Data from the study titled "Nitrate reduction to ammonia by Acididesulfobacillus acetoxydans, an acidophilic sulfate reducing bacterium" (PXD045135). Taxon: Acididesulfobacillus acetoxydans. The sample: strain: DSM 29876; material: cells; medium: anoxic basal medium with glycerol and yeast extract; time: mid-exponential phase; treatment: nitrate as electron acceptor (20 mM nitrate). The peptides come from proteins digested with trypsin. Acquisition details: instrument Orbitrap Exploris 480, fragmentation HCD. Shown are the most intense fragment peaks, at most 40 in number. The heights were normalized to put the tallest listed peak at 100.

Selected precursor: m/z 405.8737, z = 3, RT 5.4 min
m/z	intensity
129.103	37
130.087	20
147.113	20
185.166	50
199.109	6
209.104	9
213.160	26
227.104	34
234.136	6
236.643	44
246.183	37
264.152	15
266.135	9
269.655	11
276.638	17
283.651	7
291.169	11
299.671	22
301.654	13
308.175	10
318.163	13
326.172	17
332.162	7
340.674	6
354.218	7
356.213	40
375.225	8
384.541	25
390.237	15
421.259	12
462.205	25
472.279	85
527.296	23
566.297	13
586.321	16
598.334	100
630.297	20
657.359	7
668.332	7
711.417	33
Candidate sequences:
* M(+15.99)EKGPANPEVK (prob. 99%)
Calculated monoisotopic mass: 1214.5965 Da; Error: +2.3 ppm; Matched intensity: 43%; Cleavages seen: 7 of 10; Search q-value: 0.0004; Protein match: MarR-type HTH domain (DEACI_0670, A0A8S0WW30); Protein positions: 1-11; Protein's organism: Acididesulfobacillus acetoxydans; Measured neutral mass: 1214.599 Da; Order taken from the database: M1-G4
Annotated peaks: 147.113 y1, 246.183 y2, 375.225 y3, 472.279 y4, 236.643 y4^2+, 586.321 y5, 657.359 y6, 462.205 b4, 630.297 b6, 129.103 y1-H2O, 130.087 y1-NH3, 566.297 b6-CH4SO, 384.541 prec-CH4SO^3+, 326.172 int PEV, 354.218 int KGPA
Likely interfering peptide: VLAHVSGK (2+), giving 213.160 b2, 291.169 y3, 390.237 y4, 421.259 b4, 527.296 y5, 598.334 y6, 711.417 y7